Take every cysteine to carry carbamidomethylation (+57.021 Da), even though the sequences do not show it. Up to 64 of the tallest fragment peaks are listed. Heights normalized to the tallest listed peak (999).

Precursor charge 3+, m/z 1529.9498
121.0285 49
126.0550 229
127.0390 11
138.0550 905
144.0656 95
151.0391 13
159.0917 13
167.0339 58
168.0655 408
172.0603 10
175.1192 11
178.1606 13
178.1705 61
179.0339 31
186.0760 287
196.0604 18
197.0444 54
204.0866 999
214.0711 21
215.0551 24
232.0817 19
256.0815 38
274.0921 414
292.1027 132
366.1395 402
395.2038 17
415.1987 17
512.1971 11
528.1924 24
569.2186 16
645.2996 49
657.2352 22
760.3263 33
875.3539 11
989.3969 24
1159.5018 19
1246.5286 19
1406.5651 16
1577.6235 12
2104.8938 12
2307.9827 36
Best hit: LDWLGNCSGLNDDSYGYR with an N-glycan of about 2483 Da, composition not settled
Est. probability: 90%
Measured neutral mass: 4586.828 Da
Peak labels: 138.06 -> HexNAc fragment, 144.07 -> HexNAc fragment, 159.09 -> imm. W, 168.07 -> HexNAc-2H2O, 175.12 -> y1, 186.08 -> HexNAc-H2O, 204.09 -> HexNAc, 366.14 -> HexHexNAc, 395.20 -> y3, 415.20 -> b3, 512.20 -> HexHexNAcFuc, 528.19 -> Hex2HexNAc, 645.30 -> y5, 760.33 -> y6, 875.35 -> y7, 989.40 -> y8, 1159.50 -> y10, 1246.53 -> y11, 1406.57 -> y12, 1577.62 -> y14, 2104.89 -> Y0, 2307.98 -> Y1

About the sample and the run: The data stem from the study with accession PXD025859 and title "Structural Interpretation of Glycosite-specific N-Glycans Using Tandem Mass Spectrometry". Sample details: organism: Mus musculus; material: brain; treatment: untreated; extract: C18 desalting, MAX then HILIC glycopeptide enrichment. The digestion used trypsin. Fragment spectra were generated by HCD and measured on Orbitrap Fusion Lumos.